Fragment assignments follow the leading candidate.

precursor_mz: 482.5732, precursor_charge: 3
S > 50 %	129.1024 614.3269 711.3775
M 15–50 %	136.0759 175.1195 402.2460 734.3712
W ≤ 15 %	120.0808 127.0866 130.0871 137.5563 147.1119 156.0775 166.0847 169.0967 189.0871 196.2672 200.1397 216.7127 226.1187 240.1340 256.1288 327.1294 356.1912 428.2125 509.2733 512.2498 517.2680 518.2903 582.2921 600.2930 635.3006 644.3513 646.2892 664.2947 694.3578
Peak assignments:
- y1+ +R, 175.1195
- y3+ +NL, 402.2460
- y4+ +D, 517.2680
- y5+ +P, 614.3269
- y6+ +P, 711.3775
- y6++, 356.1912
- b6+, 664.2947
- y6-NH3+, 694.3578
- b2-H2O+, 240.1340
- b4-H2O+, 428.2125
- b6-H2O+, 646.2892
- internal-AP, 169.0967
- internal-ST, 189.0871
- internal-PDN, 327.1294
ID: EKSTM(ox)AAPPDNLR
Match confidence: 0.99
Other candidates: -
Modifications: oxidation on M5
Precursor mass error: -0.2 ppm
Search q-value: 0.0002

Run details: Conditions of this sample: material: conidial surface peptides (trypsin shaving); medium: potato dextrose agar. Proteins were subjected to digestion with trypsin. Instrument used: Q Exactive HF.